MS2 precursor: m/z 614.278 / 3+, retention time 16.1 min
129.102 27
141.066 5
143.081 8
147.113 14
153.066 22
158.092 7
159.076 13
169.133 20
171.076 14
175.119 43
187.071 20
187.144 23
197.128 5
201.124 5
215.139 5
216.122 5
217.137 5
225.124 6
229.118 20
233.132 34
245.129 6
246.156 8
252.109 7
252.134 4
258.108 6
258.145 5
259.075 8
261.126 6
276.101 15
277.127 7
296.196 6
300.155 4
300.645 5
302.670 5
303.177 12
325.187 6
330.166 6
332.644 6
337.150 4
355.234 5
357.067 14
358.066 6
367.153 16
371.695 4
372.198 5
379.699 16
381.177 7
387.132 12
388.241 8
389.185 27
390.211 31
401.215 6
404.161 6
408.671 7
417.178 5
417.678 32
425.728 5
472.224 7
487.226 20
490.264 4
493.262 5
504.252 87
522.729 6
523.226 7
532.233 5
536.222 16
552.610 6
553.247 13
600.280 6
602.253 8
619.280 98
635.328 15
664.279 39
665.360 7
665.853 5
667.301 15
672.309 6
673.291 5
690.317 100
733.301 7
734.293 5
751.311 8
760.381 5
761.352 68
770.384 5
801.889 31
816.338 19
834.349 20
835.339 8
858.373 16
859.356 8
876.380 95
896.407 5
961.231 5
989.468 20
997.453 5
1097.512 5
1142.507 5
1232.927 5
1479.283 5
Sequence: M(ox)IQM(ox)QSTLDAADNSGAR [firm, 99%]
Mods: oxidation on M1 and oxidation on M4; Elemental formula: C71H121N23O30S2; Theoretical neutral mass: 1839.8091 Da; Protein: Large ribosomal subunit protein uL14 (rplN, B6EPT5); Residues: 1-17; Protein's organism: Aliivibrio salmonicida; Order not fixed by the main ion series: M1-I2
Fragment ions: 143.08 AA internal | 158.09 y(1)-NH3 | 159.08 DA-CO internal | 175.12 y(1) | 187.07 DA internal | 187.14 TL-CO internal | 197.13 b(2)-CH4SO | 201.12 LD-CO internal | 215.14 TL internal | 229.12 LD internal | 233.13 a(2) | 246.16 y(2) | 258.11 DAA internal | 261.13 b(2) | 276.10 QM(ox) internal | 300.16 LDA internal | 303.18 y(3) | 325.19 b(3)-CH4SO | 330.17 TLD internal | 337.15 y(7)-NH3++ | 372.20 y(4)-H2O | 381.18 y(8)++ | 389.19 b(3) | 390.21 y(4) | 404.16 QM(ox)Q internal | 472.22 b(4)-CH4SO | 487.23 y(5)-NH3 | 504.25 y(5) | 536.22 b(4) | 600.28 b(5)-CH4SO | 602.25 y(6)-NH3 | 619.28 y(6) | 664.28 b(5) | 672.31 y(7)-H2O | 673.29 y(7)-NH3 | 690.32 y(7) | 733.30 b(6)-H2O | 751.31 b(6) | 761.35 y(8) | 834.35 b(7)-H2O | 835.34 b(7)-NH3 | 858.37 y(9)-H2O | 859.36 y(9)-NH3 | 876.38 y(9) | 989.47 y(10)

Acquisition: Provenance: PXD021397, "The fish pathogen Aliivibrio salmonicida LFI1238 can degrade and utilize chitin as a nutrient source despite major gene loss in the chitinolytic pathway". Organism: Aliivibrio salmonicida LFI1238. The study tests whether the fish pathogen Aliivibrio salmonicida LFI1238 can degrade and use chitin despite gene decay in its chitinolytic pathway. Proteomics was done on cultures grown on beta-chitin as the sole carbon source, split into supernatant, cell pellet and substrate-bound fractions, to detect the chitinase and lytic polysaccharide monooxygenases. Sample details: strain: LFI1238; medium: minimal medium with 1% beta-chitin as sole carbon source; time: mid-exponential phase. The digesting enzyme was trypsin. Instrument: Q Exactive, HCD.